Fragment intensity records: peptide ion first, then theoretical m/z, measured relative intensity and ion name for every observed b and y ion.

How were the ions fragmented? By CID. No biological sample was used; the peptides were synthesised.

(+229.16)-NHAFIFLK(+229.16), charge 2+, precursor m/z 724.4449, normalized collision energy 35
344.213   330 <b(1)+>
350.192   20 <b(4)++>
375.260   20 <y(4)++>
376.276   480 <y(1)+>
406.734   20 <b(5)++>
480.269   80 <b(6)++>
481.272   460 <b(2)+>
489.360   440 <y(2)+>
552.309   699 <b(3)+>
636.428   999 <y(3)+>
699.378   619 <b(4)+>
749.512   539 <y(4)+>
812.462   549 <b(5)+>
896.581   959 <y(5)+>
959.530   320 <b(6)+>
967.618   799 <y(6)+>
1072.614   300 <b(7)+>
1104.677   430 <y(7)+>

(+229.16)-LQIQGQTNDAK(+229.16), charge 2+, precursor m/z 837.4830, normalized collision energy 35
343.254   210 <b(1)+>
376.276   150 <y(1)+>
447.313   999 <y(2)+>
471.313   450 <b(2)+>
545.788   20 <y(8)++>
562.340   70 <y(3)+>
584.397   260 <b(3)+>
602.330   10 <y(9)++>
676.383   110 <y(4)+>
712.456   350 <b(4)+>
769.477   90 <b(5)+>
777.430   200 <y(5)+>
897.536   150 <b(6)+>
905.489   40 <y(6)+>
962.510   410 <y(7)+>
998.583   80 <b(7)+>
1090.569   230 <y(8)+>
1112.626   80 <b(8)+>
1203.653   200 <y(9)+>
1227.653   899 <b(9)+>
1298.690   110 <b(10)+>
1331.712   140 <y(10)+>

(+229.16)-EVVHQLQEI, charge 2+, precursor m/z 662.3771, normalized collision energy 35
347.708   40 <b(4)++>
359.213   20 <b(1)+>
389.203   40 <y(3)+>
411.737   400 <b(5)++>
458.281   50 <b(2)+>
468.279   310 <b(6)++>
502.287   30 <y(4)+>
532.309   889 <b(7)++>
557.350   180 <b(3)+>
596.830   999 <b(8)++>
630.346   100 <y(5)+>
694.409   250 <b(4)+>
767.405   80 <y(6)+>
822.467   230 <b(5)+>
866.473   10 <y(7)+>
935.551   260 <b(6)+>
1063.610   20 <b(7)+>

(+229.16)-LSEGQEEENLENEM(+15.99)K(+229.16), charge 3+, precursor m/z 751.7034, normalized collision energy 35
326.681   64 <y(3)++>
343.254   161 <b(1)+>
376.276   902 <y(1)+>
383.702   258 <y(4)++>
430.286   161 <b(2)+>
448.223   161 <y(5)++>
504.765   226 <y(6)++>
523.311   999 <y(2)+>
559.329   226 <b(3)+>
561.787   226 <y(7)++>
616.350   97 <b(4)+>
626.308   129 <y(8)++>
652.354   354 <y(3)+>
690.829   64 <y(9)++>
744.409   322 <b(5)+>
766.397   870 <y(4)+>
847.891   64 <y(12)++>
873.452   290 <b(6)+>
895.439   709 <y(5)+>
955.928   64 <y(14)++>
1002.494   322 <b(7)+>
1008.523   129 <y(6)+>
1122.566   97 <y(7)+>
1131.537   322 <b(8)+>
1245.580   258 <b(9)+>
1358.664   226 <b(10)+>
1487.706   258 <b(11)+>

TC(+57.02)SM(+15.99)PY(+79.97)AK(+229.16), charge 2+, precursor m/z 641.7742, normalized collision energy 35
262.086   50 <b(2)+>
349.118   40 <b(3)+>
376.276   50 <y(1)+>
394.201   240 <y(4)++>
447.313   30 <y(2)+>
467.719   80 <y(5)++>
496.153   300 <b(4)+>
511.235   120 <y(6)++>
591.250   20 <y(7)++>
593.206   20 <b(5)+>
690.343   20 <y(3)+>
787.395   999 <y(4)+>
836.235   10 <b(6)+>
907.273   10 <b(7)+>
934.431   50 <y(5)+>
1021.463   50 <y(6)+>

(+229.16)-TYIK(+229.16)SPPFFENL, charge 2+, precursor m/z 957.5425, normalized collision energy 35
331.218   20 <b(1)+>
494.281   60 <b(2)+>
522.256   10 <y(4)+>
607.365   70 <b(3)+>
696.918   250 <b(8)++>
766.377   40 <y(6)+>
770.452   270 <b(9)++>
834.974   410 <b(10)++>
863.430   430 <y(7)+>
891.995   999 <b(11)++>
964.623   130 <b(4)+>
1051.655   340 <b(5)+>
1148.708   10 <b(6)+>
1307.720   100 <y(9)+>
1392.829   30 <b(8)+>
1420.804   40 <y(10)+>
1539.898   20 <b(9)+>
1583.867   30 <y(11)+>
1668.940   10 <b(10)+>

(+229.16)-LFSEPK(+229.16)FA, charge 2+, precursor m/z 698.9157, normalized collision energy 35
343.254   480 <b(1)+>
454.258   10 <y(6)++>
490.323   340 <b(2)+>
527.792   20 <y(7)++>
577.355   280 <b(3)+>
580.858   709 <b(6)++>
594.381   60 <y(3)+>
654.392   470 <b(7)++>
691.434   999 <y(4)+>
706.397   529 <b(4)+>
803.450   50 <b(5)+>
820.477   170 <y(5)+>
907.509   440 <y(6)+>
1054.577   709 <y(7)+>

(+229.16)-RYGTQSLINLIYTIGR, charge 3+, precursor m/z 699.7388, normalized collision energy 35
232.140   20 <y(2)+>
345.224   60 <y(3)+>
354.206   20 <b(4)++>
386.271   30 <b(1)+>
418.235   100 <b(5)++>
446.272   190 <y(4)+>
461.751   270 <b(6)++>
475.277   10 <y(8)++>
518.293   519 <b(7)++>
531.819   20 <y(9)++>
549.335   20 <b(2)+>
574.835   619 <b(8)++>
588.361   20 <y(10)++>
606.356   40 <b(3)+>
609.336   909 <y(5)+>
631.856   999 <b(9)++>
688.398   230 <b(10)++>
707.404   20 <b(4)+>
722.420   719 <y(6)+>
744.940   569 <b(11)++>
746.430   90 <y(13)++>
774.941   10 <y(14)++>
826.472   220 <b(12)++>
835.462   340 <b(5)+>
856.473   20 <y(15)++>
876.996   160 <b(13)++>
922.494   90 <b(6)+>
933.538   60 <b(14)++>
949.547   659 <y(8)+>
962.049   110 <b(15)++>
1035.578   160 <b(7)+>
1062.631   220 <y(9)+>
1148.662   70 <b(8)+>
1175.715   40 <y(10)+>
1262.705   70 <b(9)+>
1375.790   30 <b(10)+>
1488.874   10 <b(11)+>

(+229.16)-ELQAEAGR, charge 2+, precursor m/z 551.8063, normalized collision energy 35
175.119   80 <y(1)+>
232.140   10 <y(2)+>
303.178   569 <y(3)+>
359.213   250 <b(1)+>
432.220   30 <y(4)+>
472.297   190 <b(2)+>
503.257   130 <y(5)+>
600.355   360 <b(3)+>
631.316   140 <y(6)+>
671.393   360 <b(4)+>
744.400   440 <y(7)+>
800.435   999 <b(5)+>
871.472   260 <b(6)+>
928.494   220 <b(7)+>

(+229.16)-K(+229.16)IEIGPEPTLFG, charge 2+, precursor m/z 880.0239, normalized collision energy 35
336.192   12 <y(3)+>
534.292   200 <y(5)+>
548.860   75 <b(6)++>
587.428   100 <b(1)+>
613.381   549 <b(7)++>
661.908   112 <b(8)++>
700.512   87 <b(2)+>
712.432   487 <b(9)++>
760.388   712 <y(7)+>
768.974   687 <b(10)++>
817.409   125 <y(8)+>
829.555   337 <b(3)+>
842.508   999 <b(11)++>
930.493   62 <y(9)+>
942.639   412 <b(4)+>
999.660   200 <b(5)+>
1059.536   12 <y(10)+>
1096.713   12 <b(6)+>
1225.756   575 <b(7)+>
1423.856   12 <b(9)+>

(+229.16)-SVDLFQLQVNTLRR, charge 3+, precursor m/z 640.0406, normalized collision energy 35
273.180   10 <y(4)++>
317.202   30 <b(1)+>
330.201   10 <y(5)++>
331.220   10 <y(2)+>
379.735   20 <y(6)++>
416.271   50 <b(2)+>
443.764   10 <y(7)++>
444.304   40 <y(3)+>
500.307   70 <y(8)++>
531.298   719 <b(3)+>
545.352   20 <y(4)+>
564.336   50 <y(9)++>
644.382   320 <b(4)+>
659.395   40 <y(5)+>
694.412   999 <y(11)++>
751.926   60 <y(12)++>
758.463   40 <y(6)+>
791.450   200 <b(5)+>
801.460   170 <y(13)++>
872.501   679 <b(13)++>
886.522   30 <y(7)+>
919.509   260 <b(6)+>
999.606   10 <y(8)+>
1032.593   60 <b(7)+>
1160.651   30 <b(8)+>

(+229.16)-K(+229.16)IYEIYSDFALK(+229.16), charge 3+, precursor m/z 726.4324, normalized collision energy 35
280.702   10 <y(3)++>
294.218   30 <b(1)++>
350.760   90 <b(2)++>
354.236   10 <y(4)++>
376.276   500 <y(1)+>
411.750   10 <y(5)++>
432.291   440 <b(3)++>
455.266   20 <y(6)++>
489.360   579 <y(2)+>
496.813   679 <b(4)++>
536.797   30 <y(7)++>
553.355   589 <b(5)++>
560.397   509 <y(3)+>
587.428   60 <b(1)+>
593.339   10 <y(8)++>
634.886   659 <b(6)++>
678.402   340 <b(7)++>
700.512   70 <b(2)+>
707.465   529 <y(4)+>
735.916   999 <b(8)++>
739.392   30 <y(10)++>
795.934   100 <y(11)++>
809.450   769 <b(9)++>
822.492   270 <y(5)+>
844.969   739 <b(10)++>
863.576   20 <b(3)+>
901.511   320 <b(11)++>
909.524   330 <y(6)+>
992.618   110 <b(4)+>
1072.588   240 <y(7)+>
1105.702   130 <b(5)+>
1185.672   80 <y(8)+>
1268.766   30 <b(6)+>
1314.714   40 <y(9)+>
1355.797   40 <b(7)+>
1470.824   40 <b(8)+>

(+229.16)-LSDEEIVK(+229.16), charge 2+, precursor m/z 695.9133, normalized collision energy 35
343.254   160 <b(1)+>
359.239   20 <y(4)++>
376.276   390 <y(1)+>
430.286   80 <b(2)+>
475.344   290 <y(2)+>
545.313   999 <b(3)+>
588.428   280 <y(3)+>
674.356   320 <b(4)+>
717.471   190 <y(4)+>
803.398   340 <b(5)+>
846.513   779 <y(5)+>
916.482   290 <b(6)+>
961.540   100 <y(6)+>
1015.551   290 <b(7)+>
1048.572   400 <y(7)+>